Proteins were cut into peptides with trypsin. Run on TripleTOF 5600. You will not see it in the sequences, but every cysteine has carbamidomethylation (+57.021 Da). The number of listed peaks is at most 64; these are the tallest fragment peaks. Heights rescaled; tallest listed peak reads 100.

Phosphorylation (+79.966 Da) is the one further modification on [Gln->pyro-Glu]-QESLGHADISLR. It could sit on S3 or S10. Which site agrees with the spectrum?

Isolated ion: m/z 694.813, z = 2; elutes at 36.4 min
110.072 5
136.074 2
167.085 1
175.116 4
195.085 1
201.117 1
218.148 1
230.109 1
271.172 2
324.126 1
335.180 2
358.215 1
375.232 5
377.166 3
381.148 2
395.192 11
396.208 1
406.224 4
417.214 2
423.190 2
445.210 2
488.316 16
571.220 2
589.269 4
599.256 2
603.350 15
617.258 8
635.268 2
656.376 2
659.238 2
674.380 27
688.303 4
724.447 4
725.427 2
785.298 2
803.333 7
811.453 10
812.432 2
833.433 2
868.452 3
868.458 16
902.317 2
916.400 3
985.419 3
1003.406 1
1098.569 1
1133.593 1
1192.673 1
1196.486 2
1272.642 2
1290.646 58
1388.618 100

Site = S3; peptide = [Gln->pyro-Glu]-QES[Phospho]LGHADISLR. For y4 at 488.316, y6 at 674.380 and y8 at 868.458, S3 gives a match and placement on S10 gives none.

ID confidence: very high
Interpreted peaks:
- 175.116: y1
- 375.232: y3
- 488.316: y4
- 603.350: y5
- 674.380: y6
- 811.453: y7
- 406.224: y7^2
- 868.458: y8
- 271.172: y2-NH3
- 656.376: y6-H2O
- 423.190: b4-H3PO4
- 617.258: b6-H3PO4
- 688.303: b7-H3PO4
- 803.333: b8-H3PO4
- 916.400: b9-H3PO4
- 1196.486: b11-H2O
- 1388.618: precursor
- 324.126: int(HAD)
- 381.148: int(GHAD)
- 110.072: H immonium